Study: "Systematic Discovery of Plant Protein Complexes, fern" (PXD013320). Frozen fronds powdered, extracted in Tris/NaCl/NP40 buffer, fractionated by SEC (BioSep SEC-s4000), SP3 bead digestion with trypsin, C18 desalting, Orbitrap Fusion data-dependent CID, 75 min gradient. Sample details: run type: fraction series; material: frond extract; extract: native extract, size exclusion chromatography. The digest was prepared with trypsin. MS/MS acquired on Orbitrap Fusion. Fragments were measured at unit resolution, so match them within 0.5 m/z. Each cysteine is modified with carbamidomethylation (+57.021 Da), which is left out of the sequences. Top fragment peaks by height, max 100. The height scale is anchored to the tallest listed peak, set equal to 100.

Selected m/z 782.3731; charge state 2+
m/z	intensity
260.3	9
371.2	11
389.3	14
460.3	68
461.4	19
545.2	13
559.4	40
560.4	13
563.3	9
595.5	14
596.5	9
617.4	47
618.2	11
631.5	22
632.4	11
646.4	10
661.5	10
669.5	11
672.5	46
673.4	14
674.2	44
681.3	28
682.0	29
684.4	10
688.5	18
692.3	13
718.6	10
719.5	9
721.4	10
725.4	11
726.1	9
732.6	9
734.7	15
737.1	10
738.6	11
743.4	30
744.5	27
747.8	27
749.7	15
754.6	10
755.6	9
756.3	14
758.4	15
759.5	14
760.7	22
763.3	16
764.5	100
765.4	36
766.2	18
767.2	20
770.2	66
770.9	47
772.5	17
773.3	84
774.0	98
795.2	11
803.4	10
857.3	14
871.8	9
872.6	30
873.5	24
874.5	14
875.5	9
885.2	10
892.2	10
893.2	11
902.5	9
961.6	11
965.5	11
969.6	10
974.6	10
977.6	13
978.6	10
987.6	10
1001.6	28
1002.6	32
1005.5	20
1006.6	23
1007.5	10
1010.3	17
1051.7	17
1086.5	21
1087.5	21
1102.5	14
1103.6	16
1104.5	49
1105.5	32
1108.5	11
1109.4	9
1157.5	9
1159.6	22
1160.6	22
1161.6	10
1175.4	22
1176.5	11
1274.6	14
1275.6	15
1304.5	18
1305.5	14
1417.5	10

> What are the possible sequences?
DSSDGTEEALVAELK (prob. 99%)

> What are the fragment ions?
m/z 773.3: p-18^2+
m/z 460.3: y(4)
m/z 1104.5: b(11)
m/z 672.5: y(6)
m/z 674.2: b(7)-18
m/z 559.4: y(5)
m/z 1105.5: b(11) iso1
m/z 872.6: y(8)
m/z 743.4: y(7)
m/z 1001.6: y(9)
m/z 1175.4: b(12)
m/z 1159.6: y(11)
m/z 1086.5: b(11)-18
m/z 1005.5: b(10)
m/z 461.4: y(4) iso1
m/z 1304.5: b(13)
m/z 1305.5: b(13) iso1
m/z 389.3: y(3)
m/z 1274.6: y(12)
m/z 673.4: y(6) iso1
m/z 692.3: b(7)
m/z 560.4: y(5) iso1
m/z 545.2: b(6)-18
m/z 1176.5: b(12) iso1
m/z 803.4: b(8)-18
m/z 892.2: b(9)
m/z 563.3: b(6)
m/z 260.3: y(2)

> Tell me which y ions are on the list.
y2, y3, y4, y5, y6, y7, y8, y9, y11 and y12.

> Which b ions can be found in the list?
b6, b7, b9, b10, b11, b12 and b13.

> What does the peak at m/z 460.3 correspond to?
The m/z 460.3 peak is y(4), meaning the last 4 residues (AELK), charge 1+.